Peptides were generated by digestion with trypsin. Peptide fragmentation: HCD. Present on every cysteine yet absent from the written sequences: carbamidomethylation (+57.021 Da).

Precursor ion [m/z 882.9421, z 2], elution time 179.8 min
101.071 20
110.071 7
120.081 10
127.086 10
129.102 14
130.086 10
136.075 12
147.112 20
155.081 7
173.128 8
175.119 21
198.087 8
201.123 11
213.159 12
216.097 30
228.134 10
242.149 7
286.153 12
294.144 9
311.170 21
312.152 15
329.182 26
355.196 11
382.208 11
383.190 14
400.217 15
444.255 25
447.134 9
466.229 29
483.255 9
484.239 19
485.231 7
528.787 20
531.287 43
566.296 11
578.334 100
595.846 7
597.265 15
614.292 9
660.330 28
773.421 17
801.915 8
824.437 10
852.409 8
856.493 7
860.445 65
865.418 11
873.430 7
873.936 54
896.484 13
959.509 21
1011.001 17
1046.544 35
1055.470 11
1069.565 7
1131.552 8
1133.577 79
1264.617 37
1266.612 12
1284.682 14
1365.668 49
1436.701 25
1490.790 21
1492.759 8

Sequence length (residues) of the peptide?
17 amino acid residues.

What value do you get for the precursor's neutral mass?
The expression (m/z − 1.00728) × 2 evaluates to 1763.870 Da.

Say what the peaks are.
{"175.119": "y1 +R", "444.255": "y4 +PTA", "531.287": "y5 +S", "660.330": "y6 +E", "773.421": "y7 +L", "860.445": "y8 +S", "959.509": "y9 +V", "1046.544": "y10 +S", "1133.577": "y11 +S", "1264.617": "y12 +M", "1365.668": "y13 +T", "1436.701": "y14 +A", "216.097": "b2 +QS", "329.182": "b3 +L", "400.217": "b4 +A", "198.087": "b2-H2O", "311.170": "b3-H2O", "312.152": "b3-NH3", "382.208": "b4-H2O", "383.190": "b4-NH3", "483.255": "b5-H2O", "484.239": "b5-NH3", "614.292": "b6-H2O", "101.071": "a1", "873.936": "prec-H2O²⁺", "173.128": "internal SL-CO", "201.123": "internal SL"}

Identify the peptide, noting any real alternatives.
QSLATMSSVSLESPTAR [very high, 99%]

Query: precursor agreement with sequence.
The calculated m/z is 882.9435, so the error is -1.5 ppm.

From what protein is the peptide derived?
Mucin-16 (MUC16, Q8WXI7), residues 3306 to 3322.

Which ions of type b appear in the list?
b2, b3 and b4.